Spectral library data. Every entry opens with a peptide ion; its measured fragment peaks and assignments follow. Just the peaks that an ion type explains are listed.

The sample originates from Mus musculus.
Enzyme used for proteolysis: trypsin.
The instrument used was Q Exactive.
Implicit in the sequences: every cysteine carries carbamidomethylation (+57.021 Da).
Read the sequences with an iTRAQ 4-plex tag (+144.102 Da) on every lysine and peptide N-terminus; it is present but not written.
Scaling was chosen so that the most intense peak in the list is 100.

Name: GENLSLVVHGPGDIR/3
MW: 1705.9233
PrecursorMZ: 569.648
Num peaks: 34
110.071 46 Imm-H
145.108 20 tag ion
158.092 5 y1-NH3
174.135 5 a1
175.119 26 y1
195.088 10 int HG
202.130 10 b1
237.134 6 int VH
270.108 5 int PGD
271.176 5 y2-NH3
288.203 100 y2
327.130 9 int GPGD
331.172 4 b2
376.196 12 y7^2
445.216 16 b3
475.265 3 y9^2
530.305 8 a4
547.309 3 b9^2
557.304 18 y5
558.301 26 b4
575.820 3 b10^2
597.298 6 y6-NH3
614.325 47 y6
627.322 36 b5-H2O
645.332 31 b5
710.372 4 b13^2
730.423 6 a6
740.407 32 b6-H2O
751.384 31 y7
758.417 35 b6
850.453 13 y8
857.484 30 b7
949.514 5 y9
956.552 9 b8
Conf.: firm

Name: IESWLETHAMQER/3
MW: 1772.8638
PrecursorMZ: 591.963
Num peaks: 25
101.071 10 Imm-Q
102.055 32 Imm-E
110.071 100 Imm-H
145.109 68 tag ion
158.092 15 y1-NH3
159.092 46 Imm-W
175.119 68 y1
258.194 21 b1
359.241 29 a2
386.181 19 y6^2
387.236 11 b2
456.258 21 b3-H2O
474.267 36 b3
563.261 55 y4
632.353 24 a4
634.299 92 y5
642.338 20 b4-H2O
660.343 41 b4
771.358 43 y6
773.427 27 b5
854.389 11 y7-H2O
872.404 24 y7
902.474 17 b6
985.510 12 b7-H2O
1001.443 28 y8
Conf.: firm

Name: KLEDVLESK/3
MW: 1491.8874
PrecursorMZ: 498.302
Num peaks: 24
102.055 2 Imm-E
145.108 9 tag ion
209.156 4 b1^2
215.139 3 int LE-CO
243.134 2 int LE
265.699 3 b2^2
291.215 35 y1
330.220 16 b3^2
360.237 2 y2-H2O
378.247 33 y2
378.728 3 b4-H2O^2
387.734 100 b4^2
417.306 1 b1
437.268 8 b5^2
489.279 13 y3-H2O
507.290 17 y3
530.391 1 b2
620.374 14 y4
659.435 3 b3
719.443 5 y5
774.461 19 b4
834.467 1 y6
845.533 1 a5
873.530 5 b5
Conf.: firm

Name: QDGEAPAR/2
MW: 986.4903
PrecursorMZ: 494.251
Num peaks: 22
101.071 5 Imm-Q
102.055 5 Imm-E
112.087 7 Imm-R-NH3
145.108 36 tag ion
158.092 32 y1-NH3
175.119 100 y1
229.129 13 y2-NH3
245.173 8 a1
246.157 5 y2
273.168 23 b1
326.182 65 y3-NH3
343.208 19 y3
388.195 29 b2
414.245 56 y4
485.250 6 parent-H2O^2
485.739 29 parent-NH3^2
543.294 6 y5
574.257 44 b4
600.310 98 y6
628.267 8 b5-NH3
645.296 43 b5
715.337 51 y7
Conf.: firm